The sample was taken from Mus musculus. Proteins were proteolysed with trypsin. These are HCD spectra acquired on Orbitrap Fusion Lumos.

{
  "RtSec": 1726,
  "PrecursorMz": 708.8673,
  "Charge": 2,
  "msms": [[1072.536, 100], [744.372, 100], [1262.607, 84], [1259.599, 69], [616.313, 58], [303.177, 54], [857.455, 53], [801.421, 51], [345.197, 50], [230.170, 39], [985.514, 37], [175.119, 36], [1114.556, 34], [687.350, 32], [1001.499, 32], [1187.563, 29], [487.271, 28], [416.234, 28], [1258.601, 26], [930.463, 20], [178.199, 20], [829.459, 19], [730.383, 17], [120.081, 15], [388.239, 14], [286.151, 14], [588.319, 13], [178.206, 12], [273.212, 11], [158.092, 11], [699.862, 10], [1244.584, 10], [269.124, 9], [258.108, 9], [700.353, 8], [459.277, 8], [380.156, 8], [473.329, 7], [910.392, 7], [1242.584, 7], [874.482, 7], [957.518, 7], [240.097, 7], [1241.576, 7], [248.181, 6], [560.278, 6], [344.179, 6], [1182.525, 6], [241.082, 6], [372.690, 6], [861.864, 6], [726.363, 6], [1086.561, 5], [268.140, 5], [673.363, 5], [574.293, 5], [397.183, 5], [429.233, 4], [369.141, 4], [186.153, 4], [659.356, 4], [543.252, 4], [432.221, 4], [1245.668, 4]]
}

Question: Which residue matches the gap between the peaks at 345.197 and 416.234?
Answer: The peaks are 71.037 apart, matching alanine (A) with residue mass 71.037.

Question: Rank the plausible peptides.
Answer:
  (+229.16)-DAAEAGLQEQR (very high)

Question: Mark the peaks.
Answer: 1072.536 -> y10, 744.372 -> b6, 616.313 -> b4, 303.177 -> y2, 857.455 -> b7, 801.421 -> y7, 345.197 -> b1, 230.170 -> tag ion, 985.514 -> b8, 175.119 -> y1, 1114.556 -> b9, 687.350 -> b5, 1001.499 -> y9, 487.271 -> b3, 416.234 -> b2, 930.463 -> y8, 829.459 -> a7, 730.383 -> y6, 388.239 -> a2, 286.151 -> y2-NH3, 588.319 -> a4, 158.092 -> y1-NH3, 699.862 -> precursor-H2O^2, 258.108 -> int QE, 700.353 -> precursor-NH3^2, 459.277 -> a3, 957.518 -> a8, 240.097 -> int QE-H2O, 560.278 -> y4, 726.363 -> b6-H2O, 1086.561 -> a9, 673.363 -> y5, 659.356 -> a5, 543.252 -> y4-NH3, 432.221 -> y3

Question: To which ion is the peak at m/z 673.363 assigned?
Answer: The peak at m/z 673.363 comes from y5, that is, the last 5 residues (LQEQR), charge 1+.

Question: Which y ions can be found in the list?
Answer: y1, y2, y3, y4, y5, y6, y7, y8, y9 and y10.

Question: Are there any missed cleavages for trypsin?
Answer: Zero missed sites.

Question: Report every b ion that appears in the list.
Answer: b1, b2, b3, b4, b5, b6, b7, b8 and b9.